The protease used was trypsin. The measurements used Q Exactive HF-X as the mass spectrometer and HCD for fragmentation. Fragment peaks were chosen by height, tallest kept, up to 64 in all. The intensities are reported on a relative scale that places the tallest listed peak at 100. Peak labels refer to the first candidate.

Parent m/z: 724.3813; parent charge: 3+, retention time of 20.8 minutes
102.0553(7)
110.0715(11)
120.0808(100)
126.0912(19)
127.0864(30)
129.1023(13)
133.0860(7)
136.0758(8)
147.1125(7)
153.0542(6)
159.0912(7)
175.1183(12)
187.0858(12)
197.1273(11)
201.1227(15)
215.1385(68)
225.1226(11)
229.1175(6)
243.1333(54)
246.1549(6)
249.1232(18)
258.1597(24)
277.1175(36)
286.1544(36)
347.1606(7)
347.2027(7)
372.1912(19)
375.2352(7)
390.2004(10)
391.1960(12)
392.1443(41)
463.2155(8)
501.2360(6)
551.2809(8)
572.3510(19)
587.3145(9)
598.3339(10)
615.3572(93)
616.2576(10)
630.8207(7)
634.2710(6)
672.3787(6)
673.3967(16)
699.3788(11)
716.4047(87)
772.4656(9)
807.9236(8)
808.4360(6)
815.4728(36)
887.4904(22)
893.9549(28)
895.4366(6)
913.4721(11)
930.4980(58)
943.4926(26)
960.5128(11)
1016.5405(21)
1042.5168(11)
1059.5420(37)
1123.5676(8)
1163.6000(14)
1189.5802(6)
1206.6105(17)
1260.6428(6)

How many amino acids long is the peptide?
19 residues long.

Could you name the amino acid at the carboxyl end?
Residue: arginine (R).

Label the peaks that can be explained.
110.0715 [immonium H], 126.0912 [immonium K(ac)-NH3], 136.0758 [immonium Y], 159.0912 [immonium W], 175.1183 [y1], 258.1597 [a2], 286.1544 [b2], 375.2352 [y3], 587.3145 [y5], 630.8207 [y11 2+], 807.9236 [y14 2+], 893.9549 [y16 2+], 943.4926 [y17 2+], 960.5128 [y9], 1123.5676 [y10], 1260.6428 [y11]

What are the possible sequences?
#1 VWVGDIK[Acetyl]AHYGSTKPDVTR 0.99

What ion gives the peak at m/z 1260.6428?
It is y11 at m/z 1260.6428: the last 11 residues (HYGSTKPDVTR), charge 1+.

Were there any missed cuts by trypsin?
None.

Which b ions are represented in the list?
b2.